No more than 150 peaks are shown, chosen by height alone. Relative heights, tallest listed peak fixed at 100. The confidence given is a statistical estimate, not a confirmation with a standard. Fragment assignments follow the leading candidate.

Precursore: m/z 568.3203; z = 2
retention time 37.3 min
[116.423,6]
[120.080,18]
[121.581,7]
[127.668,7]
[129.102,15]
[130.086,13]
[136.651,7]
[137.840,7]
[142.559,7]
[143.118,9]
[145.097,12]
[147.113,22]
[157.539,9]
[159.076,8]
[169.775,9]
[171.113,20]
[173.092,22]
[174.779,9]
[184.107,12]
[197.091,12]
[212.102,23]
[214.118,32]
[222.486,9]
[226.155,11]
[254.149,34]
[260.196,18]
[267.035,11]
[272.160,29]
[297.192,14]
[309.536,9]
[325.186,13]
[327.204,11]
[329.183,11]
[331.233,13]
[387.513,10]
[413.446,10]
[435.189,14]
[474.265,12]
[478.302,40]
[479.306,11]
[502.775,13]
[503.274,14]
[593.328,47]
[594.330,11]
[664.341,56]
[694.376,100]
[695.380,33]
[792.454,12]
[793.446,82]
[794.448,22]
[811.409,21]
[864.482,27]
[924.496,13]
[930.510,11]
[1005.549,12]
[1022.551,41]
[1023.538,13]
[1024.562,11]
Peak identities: 120.080 imm(F), 129.102 y1-18, 130.086 y1-17, 143.118 a2, 145.097 int(TA-28), 147.113 y1, 159.076 int(GT), 171.113 b2, 173.092 int(TA), 254.149 b3-18, 260.196 y2, 272.160 b3, 325.186 b4-18, 329.183 int(GTAV), 331.233 y3, 435.189 int(TN[Deamidated]FA), 474.265 y9-18^2, 478.302 y4, 479.306 y4 iso1, 502.775 y10-18^2, 503.274 y10-18^2 iso1, 593.328 y5, 594.330 y5 iso1, 694.376 y6, 695.380 y6 iso1, 793.446 y7, 794.448 y7 iso1, 864.482 y8, 1022.551 y10
Ranking: {"IGTAVTN[Deamidated]FAIK": "confident, 99%"}
Modified residues: deamidation on N7
Formula: C52H86N12O16
Mass error: -2.1 ppm
Intensity explained: 66%
Bond coverage: 10 of 10
Taxon: Flavobacterium johnsoniae
Neutral mass: 1134.626 Da
Order not shown by the fragments: none

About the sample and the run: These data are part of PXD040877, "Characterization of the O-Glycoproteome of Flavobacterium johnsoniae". Sample origin: Flavobacterium johnsoniae UW101. Experimental condition: strain: UW101; extract: SDS-PAGE gel bands, trypsin digest. Protease for the digest: trypsin. Spectra from Orbitrap Fusion Lumos.